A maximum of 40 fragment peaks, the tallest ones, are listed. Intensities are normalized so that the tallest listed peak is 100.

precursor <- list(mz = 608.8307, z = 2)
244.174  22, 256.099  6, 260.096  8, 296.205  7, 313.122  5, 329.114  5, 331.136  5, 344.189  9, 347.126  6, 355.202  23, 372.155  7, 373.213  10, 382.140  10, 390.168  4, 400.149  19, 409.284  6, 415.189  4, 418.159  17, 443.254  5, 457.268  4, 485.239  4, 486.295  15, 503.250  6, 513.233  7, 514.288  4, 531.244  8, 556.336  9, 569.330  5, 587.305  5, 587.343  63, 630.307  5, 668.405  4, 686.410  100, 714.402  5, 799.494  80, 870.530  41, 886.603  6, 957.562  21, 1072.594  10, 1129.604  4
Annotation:
| m/z | ion |
|---|---|
| 373.213 | y3 |
| 486.295 | y4 |
| 587.343 | y5 |
| 686.410 | y6 |
| 799.494 | y7 |
| 870.530 | y8 |
| 957.562 | y9 |
| 1072.594 | y10 |
| 1129.604 | y11 |
| 347.126 | b4 |
| 418.159 | b5 |
| 531.244 | b6 |
| 630.307 | b7 |
| 355.202 | y3-H2O |
| 569.330 | y5-H2O |
| 668.405 | y6-H2O |
| 329.114 | b4-H2O |
| 400.149 | b5-H2O |
| 513.233 | b6-H2O |
| 503.250 | a6 |
| 443.254 | internal VTLE |
Leading candidate: SGDSALVTLEPK [confident, 99%]
Modifications: none | Chemical formula: C52H89N13O20 | Theoretical neutral mass: 1215.6347 Da | Error: +10.0 ppm | Backbone bonds with an ion: 9 of 11 | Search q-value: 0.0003

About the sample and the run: Cleaved with trypsin.